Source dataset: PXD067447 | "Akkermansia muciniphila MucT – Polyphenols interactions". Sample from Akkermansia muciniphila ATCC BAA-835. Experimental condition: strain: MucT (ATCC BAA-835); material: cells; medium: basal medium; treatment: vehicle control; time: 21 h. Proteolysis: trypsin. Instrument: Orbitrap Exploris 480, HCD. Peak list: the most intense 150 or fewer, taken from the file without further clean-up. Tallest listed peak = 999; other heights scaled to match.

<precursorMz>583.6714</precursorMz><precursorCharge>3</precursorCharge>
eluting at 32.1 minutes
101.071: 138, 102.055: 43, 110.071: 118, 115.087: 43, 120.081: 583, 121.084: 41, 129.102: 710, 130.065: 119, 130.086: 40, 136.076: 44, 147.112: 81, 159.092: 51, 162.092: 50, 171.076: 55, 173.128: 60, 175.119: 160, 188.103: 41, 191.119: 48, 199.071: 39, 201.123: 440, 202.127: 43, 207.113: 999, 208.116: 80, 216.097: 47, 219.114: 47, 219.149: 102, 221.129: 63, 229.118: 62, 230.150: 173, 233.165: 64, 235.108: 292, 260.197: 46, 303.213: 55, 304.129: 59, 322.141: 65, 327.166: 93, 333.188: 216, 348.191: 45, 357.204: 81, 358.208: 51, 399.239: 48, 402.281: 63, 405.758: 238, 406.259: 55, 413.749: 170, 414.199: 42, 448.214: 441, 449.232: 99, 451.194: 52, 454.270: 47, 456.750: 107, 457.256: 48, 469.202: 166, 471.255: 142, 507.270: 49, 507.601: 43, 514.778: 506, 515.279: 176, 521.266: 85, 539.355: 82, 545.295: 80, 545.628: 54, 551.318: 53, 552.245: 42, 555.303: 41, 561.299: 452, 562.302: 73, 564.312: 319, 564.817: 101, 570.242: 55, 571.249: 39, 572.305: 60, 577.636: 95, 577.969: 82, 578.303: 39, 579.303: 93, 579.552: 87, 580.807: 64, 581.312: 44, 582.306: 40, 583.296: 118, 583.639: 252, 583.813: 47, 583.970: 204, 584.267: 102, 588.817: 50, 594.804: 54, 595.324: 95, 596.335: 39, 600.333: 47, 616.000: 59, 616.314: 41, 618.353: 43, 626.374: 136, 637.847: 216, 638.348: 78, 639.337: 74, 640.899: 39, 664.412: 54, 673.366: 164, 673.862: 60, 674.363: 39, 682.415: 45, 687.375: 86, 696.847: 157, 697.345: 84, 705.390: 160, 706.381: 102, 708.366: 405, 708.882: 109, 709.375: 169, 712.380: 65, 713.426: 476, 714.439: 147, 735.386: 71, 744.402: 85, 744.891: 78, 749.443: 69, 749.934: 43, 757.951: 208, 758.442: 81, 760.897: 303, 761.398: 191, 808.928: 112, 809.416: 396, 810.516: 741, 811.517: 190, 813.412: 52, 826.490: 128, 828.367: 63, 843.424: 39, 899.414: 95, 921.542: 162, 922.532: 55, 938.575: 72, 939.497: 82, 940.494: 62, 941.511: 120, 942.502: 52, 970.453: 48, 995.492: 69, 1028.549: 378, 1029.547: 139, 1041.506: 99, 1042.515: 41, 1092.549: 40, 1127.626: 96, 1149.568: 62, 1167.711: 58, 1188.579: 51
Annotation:
147.112,y_1 +K
260.197,y_2 +L
810.516,y_8
405.758,y_8++
938.575,y_9 +Q
1167.711,y_11 +TK
640.899,y_12++ +I
714.439,y_13++ +F
757.951,y_14++ +S
235.108,b_2 +SF
322.141,b_3 +S
469.202,b_4 +F
939.497,b_8
639.337,b_12++
129.102,y_1-H2O
130.086,y_1-NH3
921.542,y_9-NH3
749.443,y_14-NH3++
304.129,b_3-H2O
451.194,b_4-H2O
207.113,a_2
348.191,int(SFI)
358.208,int(TKQ)
454.270,int(PGSVL)
551.318,int(PPGSVL)
101.071,Imm-Q
120.081,Imm-F
121.084,Imm-F 13C
208.116,a_2 13C
406.259,y_8++ 13C
811.517,y_8 13C
Suggested sequence: SFSFITKQPPGSVLLK - near certain
PTMs: none
Mass error: +2.9 ppm
Bond coverage: 9 of 15
Order taken from the database: S1-F2, T6-K7, P9-S12, V13-L14
Probably mixed in: DLKDKGPWTFIDASR (3+, m/z 583.64): y_1 175.119, b_2 229.118, y_3 333.188, y_4 448.214, y_5 561.299, b_5 600.333, y_6 708.366, y_7 809.416, b_8 940.494, y_8 995.492, y_9 1092.549, y_10 1149.568